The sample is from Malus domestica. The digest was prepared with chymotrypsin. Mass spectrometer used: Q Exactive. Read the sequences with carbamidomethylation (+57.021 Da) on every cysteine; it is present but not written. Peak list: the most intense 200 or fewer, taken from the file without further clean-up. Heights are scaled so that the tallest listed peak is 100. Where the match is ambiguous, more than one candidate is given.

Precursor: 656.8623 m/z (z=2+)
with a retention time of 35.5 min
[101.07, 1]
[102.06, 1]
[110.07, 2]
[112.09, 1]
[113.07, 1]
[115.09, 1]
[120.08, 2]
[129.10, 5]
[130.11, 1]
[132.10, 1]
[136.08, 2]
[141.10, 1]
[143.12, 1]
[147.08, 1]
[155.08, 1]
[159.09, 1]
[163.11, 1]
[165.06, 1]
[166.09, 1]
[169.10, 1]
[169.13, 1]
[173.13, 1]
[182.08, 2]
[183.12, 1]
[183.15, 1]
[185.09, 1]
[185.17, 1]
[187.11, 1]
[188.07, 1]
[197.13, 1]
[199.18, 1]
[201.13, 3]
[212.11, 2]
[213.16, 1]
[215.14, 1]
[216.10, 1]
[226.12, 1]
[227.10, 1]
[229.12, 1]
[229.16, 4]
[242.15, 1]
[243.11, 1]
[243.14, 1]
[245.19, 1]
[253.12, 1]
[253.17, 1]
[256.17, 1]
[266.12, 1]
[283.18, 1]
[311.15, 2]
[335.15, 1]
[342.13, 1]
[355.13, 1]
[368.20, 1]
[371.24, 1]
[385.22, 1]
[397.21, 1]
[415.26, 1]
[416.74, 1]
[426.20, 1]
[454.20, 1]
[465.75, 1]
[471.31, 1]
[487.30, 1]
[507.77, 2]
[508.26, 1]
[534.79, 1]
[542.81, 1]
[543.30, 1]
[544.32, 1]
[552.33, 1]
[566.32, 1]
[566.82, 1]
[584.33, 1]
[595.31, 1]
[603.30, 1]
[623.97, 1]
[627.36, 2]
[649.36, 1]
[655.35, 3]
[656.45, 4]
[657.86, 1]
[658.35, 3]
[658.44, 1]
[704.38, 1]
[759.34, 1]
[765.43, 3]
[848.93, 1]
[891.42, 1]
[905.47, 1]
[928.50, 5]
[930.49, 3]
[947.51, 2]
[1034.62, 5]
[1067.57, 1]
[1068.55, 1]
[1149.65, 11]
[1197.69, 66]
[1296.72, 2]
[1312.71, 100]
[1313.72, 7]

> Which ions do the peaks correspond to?
imm(R-NH3) at 112.09 | imm(Y) at 136.08 | y1 at 182.08 | a2 at 201.13 | b2 at 229.12 | y2 at 253.12 | b3-NH3 at 368.20 | b3 at 385.22 | b8-NH3 2+ at 465.75 | y9 2+ at 542.81 | b10 2+ at 566.32 | b6 at 704.38 | y7 at 765.43 | y8 at 928.50 | b8-NH3 at 930.49 | b8 at 947.51 | y9-NH3 at 1067.57 | y10 at 1197.69 | prec at 1312.71 | prec isotope at 1313.72

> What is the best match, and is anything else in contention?
1. DIRYGVSRIAY (secure, 99%)

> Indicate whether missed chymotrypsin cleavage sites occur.
Total missed: 1 (after Y4).

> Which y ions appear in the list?
y1, y2, y7, y8, y9 and y10.